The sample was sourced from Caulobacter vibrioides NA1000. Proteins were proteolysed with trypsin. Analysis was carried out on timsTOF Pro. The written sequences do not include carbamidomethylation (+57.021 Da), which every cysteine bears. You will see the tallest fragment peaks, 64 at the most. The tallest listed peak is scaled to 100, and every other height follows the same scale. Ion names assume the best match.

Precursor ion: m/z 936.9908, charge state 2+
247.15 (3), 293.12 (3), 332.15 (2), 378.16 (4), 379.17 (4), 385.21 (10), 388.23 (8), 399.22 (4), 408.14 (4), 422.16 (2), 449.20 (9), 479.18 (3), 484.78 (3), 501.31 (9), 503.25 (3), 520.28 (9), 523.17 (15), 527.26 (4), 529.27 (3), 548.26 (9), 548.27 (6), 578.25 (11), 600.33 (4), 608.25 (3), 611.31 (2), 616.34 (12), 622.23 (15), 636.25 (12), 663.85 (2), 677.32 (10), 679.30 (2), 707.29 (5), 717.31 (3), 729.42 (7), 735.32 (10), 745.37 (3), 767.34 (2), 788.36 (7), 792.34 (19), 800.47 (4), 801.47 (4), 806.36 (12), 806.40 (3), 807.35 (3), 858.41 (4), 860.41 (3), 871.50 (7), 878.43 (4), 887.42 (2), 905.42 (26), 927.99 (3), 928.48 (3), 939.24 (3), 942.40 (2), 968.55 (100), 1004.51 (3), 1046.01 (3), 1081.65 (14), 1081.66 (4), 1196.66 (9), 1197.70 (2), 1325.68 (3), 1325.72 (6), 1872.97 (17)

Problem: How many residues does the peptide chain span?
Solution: Number of residues: 18.

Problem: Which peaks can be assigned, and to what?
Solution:
  968.55 y(10)
  905.42 b(8)
  792.34 b(7)
  1872.97 precursor
  523.17 internal DYED
  1081.65 y(11)
  616.34 y(6)
  677.32 b(6)
  385.21 b(4)
  501.31 y(5)
  520.28 a(5)
  1196.66 y(12)
  388.23 y(4)
  729.42 y(7)
  871.50 y(9)
  548.27 b(5)
  1325.72 y(13)
  801.47 y(8) 13C
  800.47 y(8)
  408.14 internal DYE
  378.16 internal VDY
  927.99 precursor-H2O(2+)
  293.12 internal YE
  484.78 y(10)(2+)
  928.48 precursor-NH3(2+)
  887.42 b(8)-H2O

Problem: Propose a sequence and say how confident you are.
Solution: AVVDYEDLPAAIDIAAAR
Confidence: 0.99